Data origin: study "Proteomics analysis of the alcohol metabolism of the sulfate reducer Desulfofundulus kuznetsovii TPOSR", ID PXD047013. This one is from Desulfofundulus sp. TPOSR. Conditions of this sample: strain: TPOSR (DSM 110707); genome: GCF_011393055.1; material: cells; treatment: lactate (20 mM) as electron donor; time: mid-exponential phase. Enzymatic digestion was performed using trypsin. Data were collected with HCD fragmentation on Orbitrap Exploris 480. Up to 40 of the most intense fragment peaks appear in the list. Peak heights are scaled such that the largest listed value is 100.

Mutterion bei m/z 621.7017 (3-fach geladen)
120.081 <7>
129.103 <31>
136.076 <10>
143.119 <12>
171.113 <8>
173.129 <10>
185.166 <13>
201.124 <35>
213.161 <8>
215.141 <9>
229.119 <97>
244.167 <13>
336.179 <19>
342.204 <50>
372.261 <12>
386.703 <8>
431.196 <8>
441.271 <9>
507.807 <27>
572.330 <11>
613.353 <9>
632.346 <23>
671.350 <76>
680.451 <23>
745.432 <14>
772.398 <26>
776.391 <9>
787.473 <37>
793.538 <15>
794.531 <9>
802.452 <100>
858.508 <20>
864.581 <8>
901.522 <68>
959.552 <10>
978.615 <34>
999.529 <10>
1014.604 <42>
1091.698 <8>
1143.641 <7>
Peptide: LSRPLILAGGLTPENVGR [90%]
Molecular formula: C82H143N25O24
Calculated monoisotopic mass: 1862.0738 Da
Mass error: +5.1 ppm
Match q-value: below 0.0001
From protein: N-(5'-phosphoribosyl)anthranilate isomerase (trpF, A0A1M6HGQ9)
Measured neutral mass: 1862.083 Da
Order not fixed by the main ion series: L1-S2, R3-I6, P13-R18
Matched peaks:
173.129 → a2
201.124 → b2
336.179 → y6++
386.703 → y7++
671.350 → y6
680.451 → b6
745.432 → y15-NH3++
772.398 → y7
793.538 → b7
978.615 → b10
999.529 → y10
1091.698 → b11